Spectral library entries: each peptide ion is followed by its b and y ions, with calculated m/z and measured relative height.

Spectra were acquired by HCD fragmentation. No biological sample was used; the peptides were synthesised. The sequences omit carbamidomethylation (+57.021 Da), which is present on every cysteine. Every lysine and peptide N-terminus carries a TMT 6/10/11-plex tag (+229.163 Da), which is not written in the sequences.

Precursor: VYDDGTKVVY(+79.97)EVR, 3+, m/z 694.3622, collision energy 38
-----
* 175.1190 / 739 y1
* 274.1874 / 999 y2
* 329.2386 / 420 b1
* 403.2299 / 40 y3
* 492.3019 / 110 b2
* 601.3308 / 70 y7^2
* 607.3289 / 380 b3
* 619.3451 / 330 b7^2
* 646.2596 / 90 y4
* 651.8547 / 30 y8^2
* 668.8793 / 340 b8^2
* 680.3654 / 829 y9^2
* 718.4135 / 240 b9^2
* 722.3558 / 569 b4
* 737.8788 / 250 y10^2
* 745.3280 / 100 y5
* 779.3773 / 30 b5
* 795.3923 / 50 y11^2
* 839.9283 / 100 b10^2
* 844.3964 / 100 y6
* 876.9240 / 150 y12^2
* 880.4250 / 30 b6
* 904.4496 / 280 b11^2
* 953.9838 / 220 b12^2
-----

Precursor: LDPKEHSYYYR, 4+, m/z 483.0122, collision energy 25
-----
* 175.1190 / 20 y1
* 338.1823 / 10 y2
* 376.1741 / 10 y5^2
* 393.5693 / 120 b6^3
* 422.5800 / 100 b7^3
* 444.7036 / 60 y6^2
* 456.7996 / 60 b4^2
* 458.2812 / 579 b2
* 476.9344 / 20 b8^3
* 491.2559 / 999 y9^3
* 501.2456 / 90 y3
* 521.3209 / 300 b5^2
* 531.2889 / 20 b9^3
* 585.6433 / 10 b10^3
* 589.8503 / 70 b6^2
* 664.3090 / 110 y4
* 751.3409 / 200 y5
* 888.3999 / 20 y6
-----

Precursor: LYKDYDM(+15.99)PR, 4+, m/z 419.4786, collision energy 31
-----
* 175.1190 / 649 y1
* 272.1717 / 280 y2
* 432.2914 / 410 b3^2
* 489.8049 / 999 b4^2
* 506.3176 / 110 b2
* 534.2341 / 420 y4
* 571.3365 / 80 b5^2
* 585.2947 / 410 y7^2
* 628.8500 / 140 b6^2
* 697.2974 / 170 y5
* 812.3243 / 90 y6
-----

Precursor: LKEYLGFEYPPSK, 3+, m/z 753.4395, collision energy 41
-----
* 280.6839 / 210 y3^2
* 329.2103 / 180 y4^2
* 343.2543 / 140 b1
* 350.7597 / 50 b2^2
* 376.2757 / 390 y1
* 415.2810 / 420 b3^2
* 463.3078 / 360 y2
* 496.8127 / 350 b4^2
* 553.3547 / 230 b5^2
* 560.3605 / 999 y3
* 581.8654 / 589 b6^2
* 655.3997 / 220 b7^2
* 657.4133 / 779 y4
* 700.5121 / 90 b2
* 719.9210 / 190 b8^2
* 820.4766 / 80 y5
* 829.5547 / 140 b3
* 992.6181 / 100 b4
* 1096.5876 / 10 y7
* 1105.7021 / 50 b5
* 1162.7236 / 100 b6
* 1309.7920 / 30 b7
* 1438.8346 / 30 b8
-----

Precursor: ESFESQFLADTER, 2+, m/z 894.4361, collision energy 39
-----
* 175.1190 / 559 y1
* 304.1616 / 80 y2
* 359.2128 / 370 b1
* 405.2092 / 999 y3
* 446.2448 / 240 b2
* 520.2361 / 80 y4
* 591.2733 / 90 y5
* 593.3132 / 210 b3
* 704.3574 / 80 y6
* 722.3558 / 350 b4
* 809.3879 / 140 b5
* 851.4258 / 70 y7
* 937.4465 / 440 b6
* 979.4843 / 40 y8
* 1066.5164 / 180 y9
* 1084.5149 / 220 b7
* 1195.5590 / 70 y10
* 1197.5989 / 90 b8
* 1268.6360 / 30 b9
* 1342.6273 / 40 y11
* 1383.6630 / 100 b10
* 1429.6594 / 120 y12
* 1613.7533 / 40 b12
-----

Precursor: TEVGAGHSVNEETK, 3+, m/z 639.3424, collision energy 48
-----
* 331.2179 / 150 b1
* 376.2757 / 250 y1
* 441.2375 / 90 b7^2
* 460.2605 / 450 b2
* 477.3234 / 290 y2
* 484.7536 / 100 b8^2
* 559.3289 / 210 b3
* 606.3660 / 130 y3
* 616.3503 / 539 b4
* 687.3875 / 519 b5
* 735.4086 / 80 y4
* 744.4089 / 999 b6
* 849.4515 / 100 y5
* 948.5200 / 30 y6
* 1035.5520 / 30 y7
-----

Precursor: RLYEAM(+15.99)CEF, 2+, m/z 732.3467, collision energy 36
-----
* 166.0863 / 509 y1
* 295.1288 / 70 y2
* 386.2713 / 310 b1
* 396.2343 / 819 b4^2
* 431.7528 / 500 b5^2
* 455.1595 / 90 y3
* 499.3554 / 80 b2
* 505.2705 / 260 b6^2
* 585.2859 / 200 b7^2
* 649.8072 / 110 b8^2
* 662.4187 / 150 b3
* 791.4613 / 999 b4
* 862.4984 / 849 b5
* 1009.5338 / 160 b6
-----

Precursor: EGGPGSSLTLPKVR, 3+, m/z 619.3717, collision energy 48
-----
* 175.1190 / 689 y1
* 274.1874 / 110 y2
* 359.2128 / 410 b1
* 364.7527 / 130 y4^2
* 416.2343 / 270 b2
* 421.2947 / 40 y5^2
* 471.8185 / 20 y6^2
* 473.2557 / 999 b3
* 528.3605 / 20 y7^2
* 571.8766 / 10 y8^2
* 627.3300 / 360 b5
* 631.4453 / 20 y3
* 643.9033 / 10 y10^2
* 692.4297 / 30 y11^2
* 714.3620 / 270 b6
* 728.4980 / 310 y4
* 801.3940 / 280 b7
* 841.5821 / 70 y5
* 914.4781 / 60 b8
* 942.6298 / 110 y6
* 1015.5258 / 40 b9
* 1055.7139 / 40 y7
* 1128.6099 / 10 b10
* 1142.7458 / 50 y8
* 1229.7778 / 30 y9
* 1286.7993 / 30 y10
-----

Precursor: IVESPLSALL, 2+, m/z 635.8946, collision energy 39
-----
* 132.1019 / 20 y1
* 245.1860 / 210 y2
* 343.2543 / 140 b1
* 442.3227 / 130 b2
* 571.3653 / 340 b3
* 658.3973 / 999 b4
* 868.5341 / 190 b6
* 955.5662 / 210 b7
* 1026.6033 / 170 b8
-----

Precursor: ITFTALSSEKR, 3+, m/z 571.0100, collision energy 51
-----
* 175.1190 / 899 y1
* 266.6920 / 240 y2^2
* 331.2133 / 40 y3^2
* 343.2543 / 819 b1
* 374.7294 / 40 y4^2
* 444.3019 / 999 b2
* 510.3060 / 30 y7^2
* 532.3768 / 220 y2
* 560.8298 / 30 y8^2
* 591.3704 / 599 b3
* 692.4180 / 579 b4
* 748.4515 / 50 y4
* 763.4551 / 260 b5
* 835.4835 / 110 y5
* 876.5392 / 50 b6
* 948.5676 / 90 y6
* 1019.6047 / 80 y7
* 1120.6523 / 70 y8
* 1267.7208 / 40 y9
-----